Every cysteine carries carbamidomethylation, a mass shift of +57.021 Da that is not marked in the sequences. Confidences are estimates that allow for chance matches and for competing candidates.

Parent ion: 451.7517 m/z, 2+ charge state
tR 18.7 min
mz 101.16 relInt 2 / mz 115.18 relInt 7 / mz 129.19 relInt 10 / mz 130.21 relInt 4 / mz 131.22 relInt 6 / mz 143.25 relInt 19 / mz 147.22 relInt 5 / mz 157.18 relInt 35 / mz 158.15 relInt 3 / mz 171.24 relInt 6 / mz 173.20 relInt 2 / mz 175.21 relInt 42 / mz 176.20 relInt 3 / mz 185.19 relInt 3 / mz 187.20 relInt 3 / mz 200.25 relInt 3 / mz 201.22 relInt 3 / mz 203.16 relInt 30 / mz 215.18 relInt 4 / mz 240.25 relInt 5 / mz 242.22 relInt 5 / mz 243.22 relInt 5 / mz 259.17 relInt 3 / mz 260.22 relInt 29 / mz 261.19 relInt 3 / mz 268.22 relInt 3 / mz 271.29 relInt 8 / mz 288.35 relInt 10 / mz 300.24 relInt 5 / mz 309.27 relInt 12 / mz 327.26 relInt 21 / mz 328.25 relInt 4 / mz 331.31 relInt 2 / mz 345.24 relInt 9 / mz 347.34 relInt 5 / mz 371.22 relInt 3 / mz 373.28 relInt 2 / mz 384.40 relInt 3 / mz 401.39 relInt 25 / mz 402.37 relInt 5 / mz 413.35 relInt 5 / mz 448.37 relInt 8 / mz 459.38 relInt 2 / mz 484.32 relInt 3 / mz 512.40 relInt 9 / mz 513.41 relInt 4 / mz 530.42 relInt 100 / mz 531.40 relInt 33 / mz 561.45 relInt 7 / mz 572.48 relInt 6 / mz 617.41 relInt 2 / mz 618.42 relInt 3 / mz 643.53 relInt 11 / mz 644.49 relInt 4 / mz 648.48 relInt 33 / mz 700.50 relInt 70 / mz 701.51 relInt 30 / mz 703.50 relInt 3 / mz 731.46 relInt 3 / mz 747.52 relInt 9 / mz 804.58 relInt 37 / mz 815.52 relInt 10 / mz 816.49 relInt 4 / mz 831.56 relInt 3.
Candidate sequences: {"SDGIEIIR": 0.99}
Chemical formula: C38H67N11O14
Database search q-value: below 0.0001
Species: Nitrosopumilus maritimus
Residues whose order the peaks leave open: none
Peak annotations: 530.42 y4, 700.50 y6, 175.21 y1, 157.18 y1-H2O, 531.40 y4 isotope, 701.51 y6 isotope, 203.16 b2, 260.22 b3, 401.39 y3, 643.53 y5, 288.35 y2, 815.52 y7, 345.24 a4, 512.40 y4-H2O, 271.29 y2-NH3, 242.22 b3-H2O, 402.37 y3 isotope, 816.49 y7 isotope, 644.49 y5 isotope, 384.40 y3-NH3, 484.32 b5-H2O, 185.19 b2-H2O, 373.28 b4

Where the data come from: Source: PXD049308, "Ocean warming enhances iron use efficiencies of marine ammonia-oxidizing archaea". Taxonomy: Nitrosopumilus maritimus SCM1. Experimental condition: strain: SCM1; material: whole cells; medium: trace metal clean medium with 1 mM ammonia. Digested with trypsin. Instrument | Orbitrap Fusion. The fragment scans are low resolution (about ±0.5 m/z).